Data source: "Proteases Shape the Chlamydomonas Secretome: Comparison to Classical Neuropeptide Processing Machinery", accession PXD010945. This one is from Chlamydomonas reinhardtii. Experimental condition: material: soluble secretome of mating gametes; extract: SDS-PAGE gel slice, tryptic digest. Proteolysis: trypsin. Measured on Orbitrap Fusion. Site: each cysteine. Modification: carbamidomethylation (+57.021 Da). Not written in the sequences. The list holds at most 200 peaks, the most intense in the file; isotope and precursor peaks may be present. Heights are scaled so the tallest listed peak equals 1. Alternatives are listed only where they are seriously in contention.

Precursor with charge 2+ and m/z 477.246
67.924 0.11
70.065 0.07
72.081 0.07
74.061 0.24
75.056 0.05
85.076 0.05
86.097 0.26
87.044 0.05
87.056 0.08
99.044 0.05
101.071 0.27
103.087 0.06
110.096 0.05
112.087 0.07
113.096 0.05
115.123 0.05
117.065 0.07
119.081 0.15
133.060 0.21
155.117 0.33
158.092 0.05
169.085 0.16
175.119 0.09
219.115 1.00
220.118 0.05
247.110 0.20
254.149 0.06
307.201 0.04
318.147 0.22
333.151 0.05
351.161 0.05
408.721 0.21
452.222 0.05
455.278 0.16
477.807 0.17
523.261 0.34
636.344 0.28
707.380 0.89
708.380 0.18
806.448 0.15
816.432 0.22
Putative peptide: M[Oxidation]VAIANYR
Est. probability: 0.99
Mods: oxidation on M1; Elemental formula: C41H68N12O12S; Matched intensity: 58%; Bonds covered: 6 of 7; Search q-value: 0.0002; Neutral mass: 952.477 Da; Order taken from the database: N6-Y7
Assigned peaks: {"219.115": "a2+", "707.380": "y6+", "523.261": "y4+", "636.344": "y5+", "86.097": "imm. L/I", "318.147": "b3+", "247.110": "b2+", "708.380": "y6+ iso1", "806.448": "y7+", "175.119": "y1+", "87.056": "imm. N", "72.081": "imm. V", "112.087": "imm. R-NH3", "254.149": "b3-CH4SO+", "452.222": "y3+", "158.092": "y1-NH3+", "220.118": "a2+ iso1"}